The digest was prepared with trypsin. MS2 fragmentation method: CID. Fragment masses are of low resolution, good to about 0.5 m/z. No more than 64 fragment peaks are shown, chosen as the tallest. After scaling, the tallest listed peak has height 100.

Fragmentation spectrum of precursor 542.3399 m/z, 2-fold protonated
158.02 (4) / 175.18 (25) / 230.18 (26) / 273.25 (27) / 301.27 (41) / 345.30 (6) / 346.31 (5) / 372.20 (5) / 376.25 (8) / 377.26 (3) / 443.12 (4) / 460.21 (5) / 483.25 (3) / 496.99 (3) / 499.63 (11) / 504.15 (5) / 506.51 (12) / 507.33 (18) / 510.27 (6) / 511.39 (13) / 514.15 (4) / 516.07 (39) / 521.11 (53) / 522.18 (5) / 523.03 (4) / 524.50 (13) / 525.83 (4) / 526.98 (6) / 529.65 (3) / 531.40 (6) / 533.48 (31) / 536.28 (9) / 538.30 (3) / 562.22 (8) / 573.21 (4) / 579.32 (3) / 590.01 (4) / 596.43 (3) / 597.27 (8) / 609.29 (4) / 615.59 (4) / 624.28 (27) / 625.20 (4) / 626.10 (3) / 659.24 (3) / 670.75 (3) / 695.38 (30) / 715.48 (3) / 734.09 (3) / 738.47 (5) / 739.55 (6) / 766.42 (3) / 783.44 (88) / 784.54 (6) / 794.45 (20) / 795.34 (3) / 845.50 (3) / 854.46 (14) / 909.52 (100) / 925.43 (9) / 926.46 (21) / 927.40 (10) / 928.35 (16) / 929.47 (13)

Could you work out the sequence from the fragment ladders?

Precursor neutral mass is 1082.665 Da (m/z 542.3399, charge state 2+).

The y-ion series, read from the C-terminus, with a start of 19.018 (water plus a proton):
y1 175.18: +156.16 = R
y? 460.21: +285.03 = possibly E + R, or V + W (order not shown)
y? 573.21: +113.00 = L/I
y? 783.44: +210.23 = possibly L/I + P (order not shown)
Delta (MH+ - last y): 300.23 = A with the terminal +229.16

Beginning at a proton (1.007), read the b ions from the N-terminus:
b1 301.27: +300.26 = A with the terminal +229.16
b3 511.39: +210.12 = possibly L/I + P (order not shown)
b4 624.28: +112.89 = L/I
b5 695.38: +71.10 = A
b6 794.45: +99.07 = V
b7 909.52: +115.07 = D
Interval from the last b ion to the full peptide (MH+ less H2O): 156.14 = R

What the steps support is (tmt)-A[gap 210.12]LAVDR; they leave the rest open. Read L as L or I.

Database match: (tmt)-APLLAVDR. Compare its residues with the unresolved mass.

- PL: calculated 210.137, observed 210.12
Its calculated mass is 1082.665 Da, and the precursor gives 1082.665.

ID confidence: 0.99
What each peak is:
m/z 158.02: y1-NH3
m/z 175.18: y1
m/z 273.25: a1
m/z 301.27: b1
m/z 372.20: y3-NH3
m/z 443.12: y4-NH3
m/z 460.21: y4
m/z 483.25: a3
m/z 511.39: b3
m/z 533.48: prec-H2O^2
m/z 573.21: y5
m/z 596.43: a4
m/z 624.28: b4
m/z 625.20: b4+i
m/z 695.38: b5
m/z 783.44: y7
m/z 784.54: y7+i
m/z 794.45: b6
m/z 795.34: b6+i
m/z 909.52: b7